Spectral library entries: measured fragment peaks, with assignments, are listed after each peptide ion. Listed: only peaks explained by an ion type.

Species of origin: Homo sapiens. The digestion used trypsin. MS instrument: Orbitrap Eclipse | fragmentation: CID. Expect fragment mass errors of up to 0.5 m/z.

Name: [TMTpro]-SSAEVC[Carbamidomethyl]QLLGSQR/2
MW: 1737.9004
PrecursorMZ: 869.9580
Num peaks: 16
392.25 36 b1
447.17 42 y4
451.30 56 a2
522.34 45 a3
550.29 39 b3
679.33 100 b4
778.41 86 b5
861.11 72 precursor-H2O 2+
961.46 72 y8
1060.47 99 y9
1066.42 45 b7
1179.56 66 b8
1189.48 54 y10
1292.57 81 b9
1321.62 51 a10
1347.60 85 y12
Posterior probability: 99%